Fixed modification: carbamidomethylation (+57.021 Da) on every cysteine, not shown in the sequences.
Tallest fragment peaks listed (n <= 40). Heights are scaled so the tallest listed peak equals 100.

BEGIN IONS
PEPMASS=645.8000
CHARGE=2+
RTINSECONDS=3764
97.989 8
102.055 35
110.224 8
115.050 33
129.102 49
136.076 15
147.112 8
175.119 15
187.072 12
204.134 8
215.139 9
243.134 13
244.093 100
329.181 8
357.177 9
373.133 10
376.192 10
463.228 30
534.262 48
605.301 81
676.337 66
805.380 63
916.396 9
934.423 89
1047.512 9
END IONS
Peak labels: 102.055 is imm(E); 115.050 is b(2); 175.119 is y(1); 187.072 is int GE; 215.139 is int EI-28; 243.134 is int EI; 244.093 is b(3); 329.181 is a(4); 357.177 is b(4); 376.192 is y(3); 463.228 is y(4); 534.262 is y(5); 605.301 is y(6); 676.337 is y(7); 805.380 is y(8); 934.423 is y(9); 1047.512 is y(10)
Peptide call: GGEIEEAAASNSR
Confidence in the match: 99%
Calculated monoisotopic mass: 1289.5848 Da | Precursor mass error: +0.5 ppm | Matched intensity: 85% | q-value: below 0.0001 | Protein: DapB_N domain-containing protein (CELE_W07A12.8, G5EDC9) | Protein positions: 89-101 | Neutral mass: 1289.585 Da | Order taken from the database: N11-S12

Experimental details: The sample analysed here came from Caenorhabditis elegans. Experimental condition: material: whole animals, neuronal proteins labelled by TurboID; genotype: pan-neuronal pkc-1(A160E) gain of function; pan-neuronal TurboID; time: young adult; extract: streptavidin-enriched proteins, total peptides. Peptides were produced with trypsin as the protease. Instrument: Q Exactive HF; fragmentation: HCD.